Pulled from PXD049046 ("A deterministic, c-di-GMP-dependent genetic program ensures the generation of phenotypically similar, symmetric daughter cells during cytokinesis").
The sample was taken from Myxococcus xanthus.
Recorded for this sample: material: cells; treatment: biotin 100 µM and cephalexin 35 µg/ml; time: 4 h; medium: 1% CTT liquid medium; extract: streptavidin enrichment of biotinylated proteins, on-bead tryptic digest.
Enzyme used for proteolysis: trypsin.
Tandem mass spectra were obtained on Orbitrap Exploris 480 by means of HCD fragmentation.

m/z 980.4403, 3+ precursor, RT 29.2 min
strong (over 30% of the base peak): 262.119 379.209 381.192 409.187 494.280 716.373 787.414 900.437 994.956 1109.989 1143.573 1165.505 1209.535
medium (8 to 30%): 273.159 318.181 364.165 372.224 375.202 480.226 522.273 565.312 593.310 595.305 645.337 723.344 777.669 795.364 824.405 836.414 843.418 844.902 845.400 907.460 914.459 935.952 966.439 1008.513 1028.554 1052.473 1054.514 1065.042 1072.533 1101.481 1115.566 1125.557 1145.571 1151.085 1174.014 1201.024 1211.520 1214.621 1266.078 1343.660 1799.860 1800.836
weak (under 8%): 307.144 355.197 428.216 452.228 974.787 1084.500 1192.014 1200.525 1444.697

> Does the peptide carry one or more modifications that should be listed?
Yes; carbamidomethylation on C16.

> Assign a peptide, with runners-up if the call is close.
#1 GFGFIAQDDGGADVFC[Carbamidomethyl]HHTAIQTDGFR [very strong]

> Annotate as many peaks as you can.
b3+ 262.119; internal-GFI 318.181; y3+ 379.209; a4+ 381.192; b4+ 409.187; internal-IAQD 428.216; a5+ 494.280; b5+ 522.273; a6+ 565.312; b6+ 593.310; y6+ 723.344; y13++ 795.364; y7+ 836.414; y14++ 844.902; y14++ iso1 845.400; y8+ 907.460; y17++ 966.439; prec-NH3+++ 974.787; y18++ 994.956; y9+ 1008.513; y20-NH3++ 1101.481; y20++ 1109.989; y10+ 1145.571; y21-NH3++ 1165.505; y21++ 1174.014; y22-H2O++ 1200.525; y22-NH3++ 1201.024; y22++ 1209.535; y23++ 1266.078

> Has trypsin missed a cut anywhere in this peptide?
No, none.

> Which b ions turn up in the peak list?
b3, b4, b5 and b6.